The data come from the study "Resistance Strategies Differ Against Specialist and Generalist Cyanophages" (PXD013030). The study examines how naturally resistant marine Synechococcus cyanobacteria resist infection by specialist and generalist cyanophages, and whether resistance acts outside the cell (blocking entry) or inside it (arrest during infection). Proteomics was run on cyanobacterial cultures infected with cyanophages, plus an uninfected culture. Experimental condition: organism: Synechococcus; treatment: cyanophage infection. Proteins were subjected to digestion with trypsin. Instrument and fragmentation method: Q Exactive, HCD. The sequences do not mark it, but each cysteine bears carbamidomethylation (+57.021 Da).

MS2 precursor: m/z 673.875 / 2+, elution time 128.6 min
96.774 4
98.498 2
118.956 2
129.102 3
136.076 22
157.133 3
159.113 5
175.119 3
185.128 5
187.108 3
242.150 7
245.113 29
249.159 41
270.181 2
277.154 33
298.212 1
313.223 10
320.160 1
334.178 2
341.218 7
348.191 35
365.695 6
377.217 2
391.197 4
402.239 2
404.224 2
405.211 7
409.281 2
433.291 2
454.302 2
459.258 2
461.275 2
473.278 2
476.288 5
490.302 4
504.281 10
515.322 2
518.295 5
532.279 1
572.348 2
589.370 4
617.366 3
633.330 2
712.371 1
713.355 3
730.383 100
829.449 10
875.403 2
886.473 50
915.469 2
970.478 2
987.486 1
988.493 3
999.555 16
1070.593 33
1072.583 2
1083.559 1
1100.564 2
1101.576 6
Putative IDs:
- YIALGVPTQSAAR - 99%
Formula: C60H99N17O18 | Intensity explained: 76% | Cleavages seen: 9 of 12 | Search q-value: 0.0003
Ion assignments:
96.774 4 ?
98.498 2 ?
118.956 2 ?
129.102 3 ?
136.076 22 Y immonium
157.133 3 internal IA-CO
159.113 5 ?
175.119 3 y1
185.128 5 internal IA
187.108 3 ?
242.150 7 internal ALG
245.113 29 ?
249.159 41 a2
270.181 2 internal LGV
277.154 33 b2
298.212 1 internal IAL
313.223 10 ?
320.160 1 ?
334.178 2 ?
341.218 7 internal ALGV
348.191 35 b3
365.695 6 y7 2+
377.217 2 ?
391.197 4 ?
402.239 2 ?
404.224 2 y4
405.211 7 ?
409.281 2 ?
433.291 2 ?
454.302 2 ?
459.258 2 ?
461.275 2 b4
473.278 2 ?
476.288 5 ?
490.302 4 a5
504.281 10 ?
515.322 2 ?
518.295 5 b5
532.279 1 y5
572.348 2 ?
589.370 4 a6
617.366 3 b6
633.330 2 y6
712.371 1 y7-H2O
713.355 3 y7-NH3
730.383 100 y7
829.449 10 y8
875.403 2 ?
886.473 50 y9
915.469 2 ?
970.478 2 ?
987.486 1 ?
988.493 3 ?
999.555 16 y10
1070.593 33 y11
1072.583 2 ?
1083.559 1 ?
1100.564 2 ?
1101.576 6 ?